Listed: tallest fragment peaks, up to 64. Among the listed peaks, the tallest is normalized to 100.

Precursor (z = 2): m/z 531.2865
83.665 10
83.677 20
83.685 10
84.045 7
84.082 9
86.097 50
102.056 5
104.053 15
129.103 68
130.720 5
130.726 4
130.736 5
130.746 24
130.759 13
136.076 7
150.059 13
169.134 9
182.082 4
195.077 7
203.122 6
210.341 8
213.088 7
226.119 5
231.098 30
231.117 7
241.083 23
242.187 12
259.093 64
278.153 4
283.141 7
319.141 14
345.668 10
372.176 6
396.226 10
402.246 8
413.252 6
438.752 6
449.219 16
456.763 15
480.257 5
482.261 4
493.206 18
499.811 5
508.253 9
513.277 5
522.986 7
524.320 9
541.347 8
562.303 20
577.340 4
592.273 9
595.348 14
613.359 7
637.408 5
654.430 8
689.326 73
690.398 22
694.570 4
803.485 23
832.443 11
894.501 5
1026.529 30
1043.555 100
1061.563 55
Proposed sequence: EELKIGNKM 99%
Formula: C45H80N12O15S | Calculated monoisotopic mass: 1060.5587 Da | Precursor error: -0.2 ppm | Intensity explained: 42% | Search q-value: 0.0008 | Protein match: Septin-6 (SEPTIN6, Q14141) | Protein positions: 242-250 | Species: Homo sapiens | Precursor neutral mass: 1060.558 Da | Residues the ladder does not order: G6-N7
Annotated peaks:
84.045 imm. E-H2O
84.082 imm. K-NH3
86.097 imm. L/I
102.056 a1
104.053 imm. M
150.059 y1
231.098 a2
241.083 b2-H2O
259.093 b2
278.153 y2
372.176 b3
402.246 y7(2+)
413.252 internal KIGN
449.219 y4
456.763 b8(2+)
482.261 b4-H2O
562.303 y5
595.348 b5-H2O
613.359 b5
690.398 y6
803.485 y7
894.501 b8-H2O
1061.563 precursor

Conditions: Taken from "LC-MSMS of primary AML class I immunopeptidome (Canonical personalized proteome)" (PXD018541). Sample source (organism): Homo sapiens. The study sought tumor-specific antigens for an anti-leukemia vaccine by deep profiling of MHC class I-presented peptides from primary acute myeloid leukemia samples of 19 patients. Immunopeptidomes were searched against personalized canonical proteomes derived from each patient's RNA sequencing. One patient sample was expanded as a xenograft tumor in immunodeficient mice. Recorded for this sample: material: xenograft tumor from NSG mouse; clinical group: acute myeloid leukemia; extract: MHC class I peptides. There was no protease digestion in this experiment. The instrument in this experiment was Q Exactive HF.